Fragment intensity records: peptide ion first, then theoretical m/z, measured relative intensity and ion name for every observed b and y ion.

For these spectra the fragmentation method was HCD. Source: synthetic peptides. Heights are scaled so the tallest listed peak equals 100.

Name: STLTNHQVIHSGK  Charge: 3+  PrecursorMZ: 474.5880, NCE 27
147.113, 1.1% (y1+) / 189.087, 20.5% (b2+) / 204.134, 2.3% (y2+) / 214.616, 1.0% (y4++) / 271.158, 0.6% (y5++) /
291.166, 8.4% (y3+) / 302.171, 0.6% (b3+) / 320.692, 0.2% (y6++) / 327.664, 0.3% (b6++) / 384.722, 1.1% (y7++) /
391.693, 0.4% (b7++) / 403.219, 0.8% (b4+) / 428.225, 8.1% (y4+) / 441.227, 0.4% (b8++) / 453.251, 8.8% (y8++) /
510.273, 12.0% (y9++) / 541.309, 6.2% (y5+) / 560.797, 51.5% (y10++) / 566.299, 1.9% (b10++) / 609.815, 1.0% (b11++) /
617.339, 100.0% (y11++) / 638.326, 0.4% (b12++) / 640.378, 5.3% (y6+) / 654.321, 0.5% (b6+) / 667.862, 11.0% (y12++) /
768.436, 3.8% (y7+) / 782.379, 0.7% (b7+) / 881.448, 0.8% (b8+) / 905.495, 2.1% (y8+) / 994.532, 0.3% (b9+) /
1019.538, 0.7% (y9+) / 1120.586, 0.3% (y10+)

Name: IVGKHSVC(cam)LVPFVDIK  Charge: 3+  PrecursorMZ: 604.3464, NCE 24
147.113, 4.4% (y1+) / 213.160, 18.8% (b2+) / 260.197, 21.0% (y2+) / 270.181, 0.8% (b3+) / 359.710, 22.3% (y6++) /
361.221, 5.1% (b7++) / 375.224, 1.6% (y3+) / 398.276, 0.9% (b4+) / 409.245, 2.6% (y7++) / 441.237, 11.1% (b8++) /
474.292, 1.4% (y4+) / 497.779, 32.4% (b9++) / 545.802, 3.0% (y9++) / 547.313, 72.1% (b10++) / 595.839, 2.9% (b11++) /
621.361, 2.0% (y5+) / 622.367, 2.1% (b6+) / 707.382, 3.8% (y12++) / 718.413, 100.0% (y6+) / 721.436, 4.0% (b7+) /
771.429, 1.1% (y13++) / 776.421, 29.4% (b14++) / 799.940, 51.7% (y14++) / 817.482, 9.3% (y7+) / 832.963, 1.9% (b15++) /
849.474, 13.4% (y15++) / 881.466, 13.1% (b8+) / 930.566, 5.7% (y8+) / 994.550, 4.4% (b9+) / 1090.597, 4.6% (y9+) /
1093.619, 11.9% (b10+)

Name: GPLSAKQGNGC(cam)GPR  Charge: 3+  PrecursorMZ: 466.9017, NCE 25
155.081, 37.5% (b2+) / 175.119, 4.2% (y1+) / 245.116, 0.8% (y4++) / 268.166, 7.9% (b3+) / 272.172, 1.1% (y2+) /
273.626, 1.1% (y5++) / 329.193, 6.2% (y3+) / 355.198, 3.5% (b4+) / 423.188, 1.0% (y8++) / 426.235, 0.9% (b5+) /
427.230, 0.9% (b9++) / 487.235, 15.3% (y9++) / 489.224, 3.9% (y4+) / 522.754, 22.9% (y10++) / 546.245, 9.4% (y5+) /
554.330, 0.6% (b6+) / 566.270, 100.0% (y11++) / 622.812, 73.5% (y12++) / 660.288, 1.8% (y6+) / 671.338, 0.4% (y13++) /
682.388, 0.5% (b7+) / 717.310, 10.9% (y7+) / 739.410, 0.7% (b8+) / 845.368, 8.8% (y8+) / 853.453, 0.5% (b9+) /
973.463, 0.7% (y9+)

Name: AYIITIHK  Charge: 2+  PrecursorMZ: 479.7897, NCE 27
147.113, 18.9% (y1+) / 235.108, 75.3% (b2+) / 284.172, 12.1% (y2+) / 348.192, 33.9% (b3+) / 362.739, 39.5% (y6++) /
397.256, 6.2% (y3+) / 444.271, 25.9% (y7++) / 461.276, 5.2% (b4+) / 498.303, 37.5% (y4+) / 611.388, 88.0% (y5+) /
724.472, 100.0% (y6+) / 812.466, 6.2% (b7+)

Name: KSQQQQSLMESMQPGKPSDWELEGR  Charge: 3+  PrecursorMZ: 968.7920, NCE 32
175.119, 9.3% (y1+) / 232.140, 14.1% (y2+) / 344.193, 2.6% (b3+) / 361.183, 2.5% (y3+) / 408.204, 2.5% (b7++) /
472.251, 5.6% (b4+) / 474.267, 9.9% (y4+) / 530.266, 2.6% (b9++) / 544.754, 4.2% (y9++) / 594.788, 4.5% (b10++) /
600.310, 5.9% (b5+) / 603.310, 3.4% (y5+) / 608.801, 4.8% (y10++) / 637.312, 2.1% (y11++) / 638.304, 6.1% (b11++) /
685.839, 32.4% (y12++) / 728.369, 9.1% (b6+) / 789.389, 29.8% (y6+) / 815.388, 6.8% (y14++) / 815.401, 6.8% (b7+) /
923.425, 5.2% (y16++) / 928.485, 16.9% (b8+) / 988.946, 4.4% (y17++) / 991.448, 4.6% (y8+) / 1059.525, 10.2% (b9+) /
1088.501, 100.0% (y9+) / 1153.033, 2.6% (y20++) / 1188.568, 9.4% (b10+) / 1216.596, 3.9% (y10+) / 1217.062, 2.4% (y21++) /
1272.597, 3.3% (b22++) / 1273.617, 12.9% (y11+) / 1275.600, 11.0% (b11+) / 1370.670, 61.7% (y12+) / 1388.637, 4.2% (y24++) /
1498.729, 3.2% (y13+) / 1534.699, 13.5% (b13+) / 1629.769, 2.4% (y14+)

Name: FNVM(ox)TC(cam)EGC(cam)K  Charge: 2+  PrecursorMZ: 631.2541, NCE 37
147.113, 43.3% (y1+) / 262.119, 100.0% (b2+) / 307.143, 17.5% (y2+) / 364.165, 52.1% (y3+) / 493.208, 20.5% (y4+) /
653.238, 25.7% (y5+) / 754.286, 54.9% (y6+) / 901.321, 30.3% (y7+) / 1000.390, 18.2% (y8+)

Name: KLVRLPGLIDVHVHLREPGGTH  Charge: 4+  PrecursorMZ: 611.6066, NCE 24
156.077, 59.1% (y1+) / 413.883, 8.5% (y11+++) / 439.303, 22.7% (b8++) / 446.906, 47.9% (y12+++) / 447.950, 5.7% (b12+++) /
468.220, 8.6% (y5+) / 495.845, 25.3% (b9++) / 502.257, 19.4% (y9++) / 522.943, 21.9% (y14+++) / 551.791, 21.9% (y10++) /
553.358, 28.7% (b10++) / 610.440, 8.4% (b5+) / 620.321, 42.0% (y11++) / 659.402, 14.4% (b17+++) / 669.855, 47.5% (y12++) /
671.422, 24.1% (b12++) / 720.956, 7.9% (b13++) / 727.368, 62.2% (y13++) / 734.747, 45.6% (y20+++) / 763.450, 35.4% (b21+++) /
772.441, 100.0% (y21+++) / 783.910, 17.6% (y14++) / 877.598, 15.3% (b8+)

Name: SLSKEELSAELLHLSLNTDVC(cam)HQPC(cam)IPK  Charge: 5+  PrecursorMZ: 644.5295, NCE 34
147.113, 23.7% (y1+) / 201.123, 39.1% (b2+) / 244.166, 100.0% (y2+) / 288.155, 2.4% (b3+) / 337.671, 2.1% (b6++) /
357.250, 6.9% (y3+) / 440.229, 9.5% (y7++) / 517.280, 3.7% (y4+) / 520.244, 7.1% (y8++) / 545.293, 9.1% (b5+) /
569.778, 8.5% (y9++) / 614.333, 33.3% (y5+) / 627.292, 7.9% (y10++) / 640.314, 9.2% (y16+++) / 674.336, 35.7% (b6+) /
677.816, 3.0% (y11++) / 678.008, 2.5% (y17+++) / 694.364, 5.0% (b19+++) / 715.703, 2.2% (y18+++) / 719.383, 4.9% (b13++) /
734.837, 3.4% (y12++) / 742.392, 5.7% (y6+) / 758.717, 3.4% (y19+++) / 787.420, 9.7% (b7+) / 811.407, 11.5% (y21+++) /
819.441, 3.2% (b15++) / 826.416, 3.0% (b22+++) / 834.895, 11.0% (y14++) / 874.452, 5.3% (b8+) / 879.451, 10.3% (y7+) /
891.437, 8.2% (y15++) / 901.453, 3.9% (b24+++) / 959.967, 8.5% (y16++) / 1016.509, 3.6% (y17++) / 1039.481, 7.4% (y8+) /
1074.531, 3.4% (b10+)